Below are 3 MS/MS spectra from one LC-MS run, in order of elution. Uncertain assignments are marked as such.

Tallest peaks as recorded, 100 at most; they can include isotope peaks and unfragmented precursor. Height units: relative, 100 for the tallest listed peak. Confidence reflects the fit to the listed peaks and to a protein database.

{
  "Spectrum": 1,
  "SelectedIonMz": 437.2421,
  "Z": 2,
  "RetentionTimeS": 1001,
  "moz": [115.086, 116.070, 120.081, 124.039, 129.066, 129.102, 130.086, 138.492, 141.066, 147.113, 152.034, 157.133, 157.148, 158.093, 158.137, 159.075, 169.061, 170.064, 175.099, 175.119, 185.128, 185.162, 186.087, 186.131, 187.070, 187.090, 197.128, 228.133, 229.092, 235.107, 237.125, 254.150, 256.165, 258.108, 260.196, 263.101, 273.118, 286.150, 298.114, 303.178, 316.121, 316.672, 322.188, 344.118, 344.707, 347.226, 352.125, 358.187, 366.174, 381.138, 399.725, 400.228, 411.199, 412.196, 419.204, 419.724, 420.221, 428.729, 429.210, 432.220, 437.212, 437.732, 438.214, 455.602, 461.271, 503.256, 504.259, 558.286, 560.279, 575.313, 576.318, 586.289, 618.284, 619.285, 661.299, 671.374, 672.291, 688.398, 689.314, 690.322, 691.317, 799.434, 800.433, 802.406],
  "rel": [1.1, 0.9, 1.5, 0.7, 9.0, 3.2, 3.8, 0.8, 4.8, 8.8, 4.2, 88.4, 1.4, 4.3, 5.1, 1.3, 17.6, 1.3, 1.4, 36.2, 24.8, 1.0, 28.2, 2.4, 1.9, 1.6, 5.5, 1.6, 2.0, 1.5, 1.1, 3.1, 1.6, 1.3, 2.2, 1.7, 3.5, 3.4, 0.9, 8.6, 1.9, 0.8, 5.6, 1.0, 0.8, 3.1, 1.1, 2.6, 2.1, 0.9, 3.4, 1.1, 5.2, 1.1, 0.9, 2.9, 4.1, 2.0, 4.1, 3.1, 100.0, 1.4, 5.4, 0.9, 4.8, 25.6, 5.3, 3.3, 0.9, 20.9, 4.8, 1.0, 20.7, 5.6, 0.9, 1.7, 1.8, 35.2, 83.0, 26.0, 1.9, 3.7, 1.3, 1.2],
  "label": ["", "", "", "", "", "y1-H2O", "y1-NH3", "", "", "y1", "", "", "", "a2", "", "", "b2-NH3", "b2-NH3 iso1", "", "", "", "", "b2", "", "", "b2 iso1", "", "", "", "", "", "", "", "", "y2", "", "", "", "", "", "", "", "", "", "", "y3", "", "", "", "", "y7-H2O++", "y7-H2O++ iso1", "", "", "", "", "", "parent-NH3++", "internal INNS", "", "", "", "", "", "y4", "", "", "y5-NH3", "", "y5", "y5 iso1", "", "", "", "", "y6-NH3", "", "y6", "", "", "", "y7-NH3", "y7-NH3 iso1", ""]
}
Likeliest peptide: GQINNSIK - 0.98

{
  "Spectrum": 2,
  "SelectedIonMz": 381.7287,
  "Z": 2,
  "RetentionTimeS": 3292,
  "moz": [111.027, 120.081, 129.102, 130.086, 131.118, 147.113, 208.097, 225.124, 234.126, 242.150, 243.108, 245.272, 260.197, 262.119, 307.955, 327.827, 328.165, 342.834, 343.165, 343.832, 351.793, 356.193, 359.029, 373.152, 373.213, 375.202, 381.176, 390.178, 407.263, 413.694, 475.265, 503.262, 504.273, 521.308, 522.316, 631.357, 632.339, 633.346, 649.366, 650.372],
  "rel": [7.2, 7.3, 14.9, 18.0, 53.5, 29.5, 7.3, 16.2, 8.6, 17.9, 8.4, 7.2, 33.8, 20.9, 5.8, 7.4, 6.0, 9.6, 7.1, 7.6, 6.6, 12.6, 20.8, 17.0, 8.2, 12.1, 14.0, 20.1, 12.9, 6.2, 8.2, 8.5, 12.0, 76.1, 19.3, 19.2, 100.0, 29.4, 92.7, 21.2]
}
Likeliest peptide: not identified

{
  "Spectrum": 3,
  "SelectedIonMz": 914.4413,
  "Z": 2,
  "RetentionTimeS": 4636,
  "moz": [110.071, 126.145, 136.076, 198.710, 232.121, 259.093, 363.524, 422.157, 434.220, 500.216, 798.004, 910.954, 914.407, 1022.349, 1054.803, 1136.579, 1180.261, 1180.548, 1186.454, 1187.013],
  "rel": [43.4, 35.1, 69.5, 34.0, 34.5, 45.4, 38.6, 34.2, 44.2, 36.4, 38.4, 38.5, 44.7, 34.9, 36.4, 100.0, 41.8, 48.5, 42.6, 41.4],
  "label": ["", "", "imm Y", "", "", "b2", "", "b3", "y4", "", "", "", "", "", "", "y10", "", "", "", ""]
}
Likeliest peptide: EEYNGVIEEFLATGEK - 0.35 or anything else - 0.65

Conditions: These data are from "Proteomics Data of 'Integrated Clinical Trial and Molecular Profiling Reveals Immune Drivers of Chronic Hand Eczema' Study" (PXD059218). Sample organism: Homo sapiens. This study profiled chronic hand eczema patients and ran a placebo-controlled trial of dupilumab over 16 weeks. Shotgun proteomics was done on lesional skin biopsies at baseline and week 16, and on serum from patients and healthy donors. 4-mm lesional hand skin biopsies (or serum); trypsin digestion; label-free shotgun LC-MS/MS on an Orbitrap Exploris 480. Sample details: material: skin. The digest was prepared with trypsin. Tandem mass spectra were obtained on Orbitrap Exploris 480 by means of HCD fragmentation.